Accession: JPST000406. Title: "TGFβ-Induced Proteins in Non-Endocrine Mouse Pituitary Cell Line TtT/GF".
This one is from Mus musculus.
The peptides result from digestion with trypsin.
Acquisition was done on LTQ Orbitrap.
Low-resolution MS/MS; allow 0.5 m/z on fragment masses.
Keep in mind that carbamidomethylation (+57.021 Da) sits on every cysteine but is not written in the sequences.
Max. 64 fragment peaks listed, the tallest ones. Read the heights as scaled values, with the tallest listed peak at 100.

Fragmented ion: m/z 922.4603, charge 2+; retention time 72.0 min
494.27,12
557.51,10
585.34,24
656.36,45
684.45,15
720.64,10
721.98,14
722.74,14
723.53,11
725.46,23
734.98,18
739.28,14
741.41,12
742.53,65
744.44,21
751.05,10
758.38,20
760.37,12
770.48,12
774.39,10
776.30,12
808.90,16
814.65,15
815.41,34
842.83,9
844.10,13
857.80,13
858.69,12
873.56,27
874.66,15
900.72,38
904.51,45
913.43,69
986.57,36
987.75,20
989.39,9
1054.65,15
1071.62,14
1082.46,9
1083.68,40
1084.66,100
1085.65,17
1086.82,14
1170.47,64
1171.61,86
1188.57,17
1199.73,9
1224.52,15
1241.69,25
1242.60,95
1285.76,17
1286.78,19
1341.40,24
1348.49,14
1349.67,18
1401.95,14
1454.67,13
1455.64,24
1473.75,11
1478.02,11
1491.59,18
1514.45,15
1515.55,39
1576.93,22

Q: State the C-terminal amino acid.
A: The residue is lysine (K).

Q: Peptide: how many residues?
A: Residues: 18.

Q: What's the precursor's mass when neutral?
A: 1842.906 Da, i.e. (m/z − 1.00728) × 2.

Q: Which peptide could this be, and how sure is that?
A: GPSFNVASPESDFGVSLK[Label:13C(6)] 99%

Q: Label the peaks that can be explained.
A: {"656.36": "y6", "494.27": "y9++", "1084.66": "y10", "1171.61": "y11", "1242.60": "y12", "1455.64": "y14", "760.37": "b8", "986.57": "b10", "1188.57": "b12", "1491.59": "b15", "1224.52": "y12-H2O", "585.34": "b6-NH3", "1170.47": "b12-H2O", "1473.75": "b15-H2O", "913.43": "precursor-H2O++", "987.75": "b10 M+1", "1085.65": "y10 M+1"}

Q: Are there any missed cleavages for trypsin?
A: No site was missed.

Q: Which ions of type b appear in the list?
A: b8, b10, b12 and b15.

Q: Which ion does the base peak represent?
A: The peak at m/z 1084.66 belongs to y10, i.e. the last 10 residues (PESDFGVSLK), charge 1+.